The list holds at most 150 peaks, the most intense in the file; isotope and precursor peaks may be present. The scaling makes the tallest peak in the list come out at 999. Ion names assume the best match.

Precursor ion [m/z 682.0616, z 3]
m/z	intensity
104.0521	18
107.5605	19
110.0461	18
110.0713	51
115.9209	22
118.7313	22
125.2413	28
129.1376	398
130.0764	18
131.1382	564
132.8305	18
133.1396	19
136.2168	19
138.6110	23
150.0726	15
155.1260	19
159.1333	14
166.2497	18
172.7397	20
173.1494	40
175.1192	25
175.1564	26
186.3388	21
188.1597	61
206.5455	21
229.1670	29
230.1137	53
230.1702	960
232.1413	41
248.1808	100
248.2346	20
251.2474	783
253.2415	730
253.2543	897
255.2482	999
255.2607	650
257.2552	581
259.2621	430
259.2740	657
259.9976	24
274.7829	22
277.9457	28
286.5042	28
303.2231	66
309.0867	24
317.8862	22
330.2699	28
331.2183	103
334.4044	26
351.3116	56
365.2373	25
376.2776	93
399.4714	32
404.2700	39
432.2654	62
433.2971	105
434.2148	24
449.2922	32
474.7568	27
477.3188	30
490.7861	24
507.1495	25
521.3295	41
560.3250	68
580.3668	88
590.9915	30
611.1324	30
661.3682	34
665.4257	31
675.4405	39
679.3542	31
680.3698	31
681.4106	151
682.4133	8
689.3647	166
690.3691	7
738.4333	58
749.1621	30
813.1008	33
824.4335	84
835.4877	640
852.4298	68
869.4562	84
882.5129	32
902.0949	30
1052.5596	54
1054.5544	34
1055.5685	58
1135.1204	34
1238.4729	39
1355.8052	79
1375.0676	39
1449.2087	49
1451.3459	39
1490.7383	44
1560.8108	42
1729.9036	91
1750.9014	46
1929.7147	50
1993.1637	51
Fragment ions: cleaved tag 230.1702, y6+ 835.4877, reporter ion 131.1382, reporter ion 129.1376, b4+ 689.3647, y2+ 433.2971, b1+ 331.2183, y1+ 376.2776, y3+ 580.3668, a5+ 824.4335, y8+ 1355.8052, b3+ 560.3250, b5+ 852.4298, a1+ 303.2231, b2+ 432.2654, y5+ 738.4333, a2+ 404.2700, a4+ 661.3682, b4+ isotope 690.3691
Top candidate: [TMT6plex]-TTQEYK[TMT6plex]PGTFGK[TMT6plex]
Match confidence: 0.99
Modifications: a TMT 6/10/11-plex tag on the N-terminus, a TMT 6/10/11-plex tag on K6 and a TMT 6/10/11-plex tag on K12
Error: +1.0 ppm
Bonds covered: 10 of 11
Precursor neutral mass: 2043.163 Da
Order taken from the database: G8-T9

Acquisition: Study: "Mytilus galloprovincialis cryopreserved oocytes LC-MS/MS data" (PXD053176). The sample was sourced from Mytilus galloprovincialis. The digest was prepared with trypsin. MS/MS acquired on LTQ Orbitrap Elite.